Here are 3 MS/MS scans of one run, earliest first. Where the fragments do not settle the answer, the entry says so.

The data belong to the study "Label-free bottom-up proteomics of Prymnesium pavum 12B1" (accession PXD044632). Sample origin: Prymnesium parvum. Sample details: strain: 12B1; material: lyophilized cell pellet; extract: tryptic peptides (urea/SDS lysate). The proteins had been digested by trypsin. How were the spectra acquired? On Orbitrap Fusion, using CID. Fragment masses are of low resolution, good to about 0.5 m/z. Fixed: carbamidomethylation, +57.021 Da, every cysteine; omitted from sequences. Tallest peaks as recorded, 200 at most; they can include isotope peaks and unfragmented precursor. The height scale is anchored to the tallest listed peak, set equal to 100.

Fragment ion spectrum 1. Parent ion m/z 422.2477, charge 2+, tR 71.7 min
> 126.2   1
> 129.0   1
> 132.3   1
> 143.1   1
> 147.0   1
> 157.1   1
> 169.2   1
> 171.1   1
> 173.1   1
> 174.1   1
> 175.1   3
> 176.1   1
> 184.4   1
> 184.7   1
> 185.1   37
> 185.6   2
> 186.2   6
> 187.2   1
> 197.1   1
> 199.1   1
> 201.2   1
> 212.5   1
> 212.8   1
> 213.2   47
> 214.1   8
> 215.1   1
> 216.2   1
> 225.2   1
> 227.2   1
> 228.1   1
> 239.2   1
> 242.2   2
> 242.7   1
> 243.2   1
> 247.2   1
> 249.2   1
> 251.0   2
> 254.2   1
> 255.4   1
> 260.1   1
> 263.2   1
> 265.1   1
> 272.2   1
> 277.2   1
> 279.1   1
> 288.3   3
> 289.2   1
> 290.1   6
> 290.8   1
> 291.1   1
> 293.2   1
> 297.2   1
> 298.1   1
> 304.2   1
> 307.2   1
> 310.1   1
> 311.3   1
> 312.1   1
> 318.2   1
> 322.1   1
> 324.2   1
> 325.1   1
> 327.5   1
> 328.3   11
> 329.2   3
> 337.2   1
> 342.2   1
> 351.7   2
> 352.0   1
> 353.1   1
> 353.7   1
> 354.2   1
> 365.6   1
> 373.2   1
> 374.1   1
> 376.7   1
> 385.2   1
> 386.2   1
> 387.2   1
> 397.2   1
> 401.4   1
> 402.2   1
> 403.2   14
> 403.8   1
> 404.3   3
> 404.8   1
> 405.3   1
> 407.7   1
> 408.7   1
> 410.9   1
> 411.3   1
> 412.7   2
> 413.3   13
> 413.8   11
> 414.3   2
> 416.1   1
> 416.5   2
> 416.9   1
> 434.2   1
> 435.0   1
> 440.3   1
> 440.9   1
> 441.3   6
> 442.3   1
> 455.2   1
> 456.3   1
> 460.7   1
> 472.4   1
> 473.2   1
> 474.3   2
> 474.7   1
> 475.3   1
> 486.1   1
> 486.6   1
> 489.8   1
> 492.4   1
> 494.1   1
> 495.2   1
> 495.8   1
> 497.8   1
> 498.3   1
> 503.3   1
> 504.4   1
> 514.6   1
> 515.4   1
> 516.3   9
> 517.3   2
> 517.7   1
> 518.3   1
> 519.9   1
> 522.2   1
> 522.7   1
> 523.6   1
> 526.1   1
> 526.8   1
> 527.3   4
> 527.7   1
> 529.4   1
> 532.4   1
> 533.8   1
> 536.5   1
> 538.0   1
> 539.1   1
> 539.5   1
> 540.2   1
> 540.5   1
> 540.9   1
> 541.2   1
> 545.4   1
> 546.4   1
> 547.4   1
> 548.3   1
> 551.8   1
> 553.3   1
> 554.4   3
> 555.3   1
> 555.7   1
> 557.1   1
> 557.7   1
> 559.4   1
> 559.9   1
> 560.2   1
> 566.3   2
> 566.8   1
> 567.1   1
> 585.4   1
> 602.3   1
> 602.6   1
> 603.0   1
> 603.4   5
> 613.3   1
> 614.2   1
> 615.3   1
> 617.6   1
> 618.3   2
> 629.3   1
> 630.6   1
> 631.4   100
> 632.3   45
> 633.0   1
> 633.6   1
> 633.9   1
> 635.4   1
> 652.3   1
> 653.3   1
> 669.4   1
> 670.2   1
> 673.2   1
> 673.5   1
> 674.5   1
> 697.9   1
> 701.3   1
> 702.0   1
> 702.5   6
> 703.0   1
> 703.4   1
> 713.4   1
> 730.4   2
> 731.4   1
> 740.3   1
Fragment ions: 175.1 -> y1; 290.1 -> y2; 403.2 -> y3; 516.3 -> y4; 631.4 -> y5; 730.4 -> y6; 213.2 -> b2; 328.3 -> b3; 441.3 -> b4; 554.4 -> b5; 185.1 -> a2; 442.3 -> b4 isotope; 517.3 -> y4 isotope; 555.3 -> b5 isotope; 632.3 -> y5 isotope; 731.4 -> y6 isotope
Matches:
* LVDLLDR, probable, 85%
* VIDLLDR, outside chance, 5%
The fragments do not clearly separate these candidates.
PTMs: none
Cleavages seen: 6 of 6
Protein's organism: Prymnesium parvum
Measured neutral mass: 842.481 Da

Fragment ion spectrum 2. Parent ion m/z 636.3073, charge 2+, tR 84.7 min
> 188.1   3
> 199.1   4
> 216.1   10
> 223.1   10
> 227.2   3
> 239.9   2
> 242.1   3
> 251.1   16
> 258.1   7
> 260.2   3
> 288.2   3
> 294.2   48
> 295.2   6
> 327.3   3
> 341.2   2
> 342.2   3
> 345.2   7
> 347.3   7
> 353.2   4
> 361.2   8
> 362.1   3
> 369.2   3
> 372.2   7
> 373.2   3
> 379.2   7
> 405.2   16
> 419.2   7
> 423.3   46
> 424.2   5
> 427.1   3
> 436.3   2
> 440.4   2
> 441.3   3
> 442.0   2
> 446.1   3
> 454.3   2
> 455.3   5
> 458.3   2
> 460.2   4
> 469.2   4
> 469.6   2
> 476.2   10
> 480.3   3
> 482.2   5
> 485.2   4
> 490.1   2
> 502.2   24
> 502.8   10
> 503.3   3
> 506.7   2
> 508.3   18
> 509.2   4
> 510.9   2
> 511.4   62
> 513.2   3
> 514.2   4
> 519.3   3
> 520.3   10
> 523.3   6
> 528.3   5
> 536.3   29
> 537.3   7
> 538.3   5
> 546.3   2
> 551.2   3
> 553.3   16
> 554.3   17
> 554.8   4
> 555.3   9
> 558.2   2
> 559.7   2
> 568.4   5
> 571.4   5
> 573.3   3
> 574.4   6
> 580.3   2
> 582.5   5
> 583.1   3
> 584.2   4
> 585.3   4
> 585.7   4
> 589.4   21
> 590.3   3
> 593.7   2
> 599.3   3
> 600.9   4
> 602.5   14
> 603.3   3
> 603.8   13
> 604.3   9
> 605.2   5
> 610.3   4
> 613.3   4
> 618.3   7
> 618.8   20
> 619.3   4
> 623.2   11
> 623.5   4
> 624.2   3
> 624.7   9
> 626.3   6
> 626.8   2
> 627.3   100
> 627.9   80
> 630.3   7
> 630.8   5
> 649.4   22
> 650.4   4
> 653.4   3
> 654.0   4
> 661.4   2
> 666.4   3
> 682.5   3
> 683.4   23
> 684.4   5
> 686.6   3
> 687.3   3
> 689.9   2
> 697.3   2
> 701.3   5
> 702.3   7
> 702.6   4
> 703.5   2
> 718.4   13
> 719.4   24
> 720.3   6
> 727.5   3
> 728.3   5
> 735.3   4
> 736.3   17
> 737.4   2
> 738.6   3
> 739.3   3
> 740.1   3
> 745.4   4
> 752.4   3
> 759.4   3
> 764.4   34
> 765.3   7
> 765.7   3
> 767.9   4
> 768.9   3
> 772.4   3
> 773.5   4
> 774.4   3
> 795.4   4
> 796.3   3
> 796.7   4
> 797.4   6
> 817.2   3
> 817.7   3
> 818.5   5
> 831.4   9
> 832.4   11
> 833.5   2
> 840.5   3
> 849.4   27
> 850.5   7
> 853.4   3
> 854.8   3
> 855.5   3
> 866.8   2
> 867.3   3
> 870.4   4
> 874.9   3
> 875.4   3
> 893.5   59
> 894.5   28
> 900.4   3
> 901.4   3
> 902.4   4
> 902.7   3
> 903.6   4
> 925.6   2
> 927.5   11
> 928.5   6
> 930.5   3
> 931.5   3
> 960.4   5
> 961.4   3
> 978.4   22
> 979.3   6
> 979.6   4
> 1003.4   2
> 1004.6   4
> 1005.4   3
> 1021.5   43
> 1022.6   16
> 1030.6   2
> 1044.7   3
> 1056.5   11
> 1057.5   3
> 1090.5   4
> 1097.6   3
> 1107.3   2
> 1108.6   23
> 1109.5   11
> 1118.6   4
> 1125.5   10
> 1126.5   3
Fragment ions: 288.2 -> y2; 419.2 -> y3; 520.3 -> y4; 683.4 -> y5; 927.5 -> y7; 1056.5 -> y8; 216.1 -> b2; 345.2 -> b3; 476.2 -> b4; 589.4 -> b5; 752.4 -> b6; 853.4 -> b7; 1097.6 -> b9; 502.2 -> y4-H2O; 199.1 -> b2-NH3; 188.1 -> a2; 627.3 -> precursor-H2O++; 590.3 -> b5 isotope; 684.4 -> y5 isotope; 928.5 -> y7 isotope; 1057.5 -> y8 isotope
Matches:
* NTEMIYTMIR, uncertain, 60%
* anything else, uncertain, 40%
Measured neutral mass: 1270.600 Da

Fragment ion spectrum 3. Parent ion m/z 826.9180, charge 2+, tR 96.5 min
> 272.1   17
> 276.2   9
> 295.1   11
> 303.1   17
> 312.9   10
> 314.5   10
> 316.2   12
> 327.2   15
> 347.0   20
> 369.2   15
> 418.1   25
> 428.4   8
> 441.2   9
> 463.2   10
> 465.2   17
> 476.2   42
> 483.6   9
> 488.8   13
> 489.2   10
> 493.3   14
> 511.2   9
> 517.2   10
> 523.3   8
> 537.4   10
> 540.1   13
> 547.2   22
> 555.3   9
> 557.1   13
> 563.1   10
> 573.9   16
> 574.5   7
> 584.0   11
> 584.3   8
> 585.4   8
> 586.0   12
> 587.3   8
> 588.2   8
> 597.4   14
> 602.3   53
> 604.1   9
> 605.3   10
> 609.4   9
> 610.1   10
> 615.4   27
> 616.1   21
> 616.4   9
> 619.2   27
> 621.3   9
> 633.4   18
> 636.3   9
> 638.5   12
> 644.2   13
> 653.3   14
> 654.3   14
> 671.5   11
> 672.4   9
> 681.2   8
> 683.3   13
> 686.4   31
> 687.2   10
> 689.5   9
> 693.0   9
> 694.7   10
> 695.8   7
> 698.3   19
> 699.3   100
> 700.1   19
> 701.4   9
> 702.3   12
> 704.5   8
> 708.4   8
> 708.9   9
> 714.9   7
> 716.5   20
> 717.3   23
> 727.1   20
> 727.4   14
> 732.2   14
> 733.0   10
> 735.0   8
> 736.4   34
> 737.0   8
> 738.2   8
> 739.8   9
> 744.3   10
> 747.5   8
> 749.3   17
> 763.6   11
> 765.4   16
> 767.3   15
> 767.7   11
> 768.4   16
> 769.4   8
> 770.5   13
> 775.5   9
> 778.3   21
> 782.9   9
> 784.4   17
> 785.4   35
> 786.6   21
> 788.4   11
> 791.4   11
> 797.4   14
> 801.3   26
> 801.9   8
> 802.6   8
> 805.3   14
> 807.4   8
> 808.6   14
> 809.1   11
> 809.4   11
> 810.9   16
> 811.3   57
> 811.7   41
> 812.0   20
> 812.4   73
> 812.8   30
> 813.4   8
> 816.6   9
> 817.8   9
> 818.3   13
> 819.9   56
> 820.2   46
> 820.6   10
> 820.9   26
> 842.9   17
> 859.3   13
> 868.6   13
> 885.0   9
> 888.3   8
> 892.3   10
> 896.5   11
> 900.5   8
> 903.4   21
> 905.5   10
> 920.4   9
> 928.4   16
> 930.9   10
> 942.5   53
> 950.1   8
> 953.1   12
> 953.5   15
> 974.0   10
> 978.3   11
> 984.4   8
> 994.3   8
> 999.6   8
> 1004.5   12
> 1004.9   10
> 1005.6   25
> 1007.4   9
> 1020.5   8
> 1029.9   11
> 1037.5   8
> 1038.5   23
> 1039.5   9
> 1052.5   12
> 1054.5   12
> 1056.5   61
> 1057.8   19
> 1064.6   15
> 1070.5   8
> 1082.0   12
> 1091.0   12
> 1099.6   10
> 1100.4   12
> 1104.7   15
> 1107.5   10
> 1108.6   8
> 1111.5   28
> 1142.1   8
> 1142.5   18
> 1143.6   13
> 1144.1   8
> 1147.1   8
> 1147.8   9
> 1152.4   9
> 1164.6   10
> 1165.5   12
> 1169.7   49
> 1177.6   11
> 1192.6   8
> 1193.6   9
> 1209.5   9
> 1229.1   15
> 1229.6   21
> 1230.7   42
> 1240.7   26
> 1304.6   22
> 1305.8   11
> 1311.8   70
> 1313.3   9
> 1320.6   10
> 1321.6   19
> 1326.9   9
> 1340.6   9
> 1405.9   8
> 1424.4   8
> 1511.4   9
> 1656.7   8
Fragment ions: nothing assigned
Matches: not identified
Measured neutral mass: 1651.821 Da